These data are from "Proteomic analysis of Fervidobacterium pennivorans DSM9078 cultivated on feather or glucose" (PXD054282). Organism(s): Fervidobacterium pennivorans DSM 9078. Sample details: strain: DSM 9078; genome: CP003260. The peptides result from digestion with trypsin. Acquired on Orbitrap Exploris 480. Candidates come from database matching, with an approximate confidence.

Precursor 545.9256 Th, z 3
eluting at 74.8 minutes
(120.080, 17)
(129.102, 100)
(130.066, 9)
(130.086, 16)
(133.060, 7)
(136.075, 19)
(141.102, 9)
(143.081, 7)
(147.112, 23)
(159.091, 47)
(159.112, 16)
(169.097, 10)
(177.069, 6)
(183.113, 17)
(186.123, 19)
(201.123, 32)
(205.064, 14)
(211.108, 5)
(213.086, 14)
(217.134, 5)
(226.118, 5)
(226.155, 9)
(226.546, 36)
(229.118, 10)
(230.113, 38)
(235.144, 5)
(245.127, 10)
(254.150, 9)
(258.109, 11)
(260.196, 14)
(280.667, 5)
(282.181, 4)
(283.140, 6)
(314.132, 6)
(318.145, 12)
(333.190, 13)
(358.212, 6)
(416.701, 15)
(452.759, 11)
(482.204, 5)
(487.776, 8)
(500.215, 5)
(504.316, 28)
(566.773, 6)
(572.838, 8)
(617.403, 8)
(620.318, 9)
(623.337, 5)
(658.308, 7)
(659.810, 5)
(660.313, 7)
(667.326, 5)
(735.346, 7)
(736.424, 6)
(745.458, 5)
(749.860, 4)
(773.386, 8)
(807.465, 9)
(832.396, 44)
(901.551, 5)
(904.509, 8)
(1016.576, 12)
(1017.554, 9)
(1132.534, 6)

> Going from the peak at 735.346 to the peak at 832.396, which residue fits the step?
The match is proline (P): gap 97.050, residue mass 97.053.

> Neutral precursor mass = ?
First m/z − 1.00728, then × 3: 1634.755 Da.

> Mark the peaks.
129.102 (y1-H2O); 130.086 (y1-NH3); 147.112 (y1); 159.091 (immonium W); 177.069 (a2); 205.064 (b2); 254.150 (b3-CH4SO); 314.132 (internal PDT); 318.145 (b3); 333.190 (y2); 416.701 (y6^2); 500.215 (b9-NH3^2); 566.773 (y9^2); 620.318 (y4); 659.810 (y10^2); 660.313 (y10^2 isotope); 735.346 (y5); 832.396 (y6); 1132.534 (y9)

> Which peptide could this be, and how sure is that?
M[Oxidation]GLWDGKPDTWWK (99%)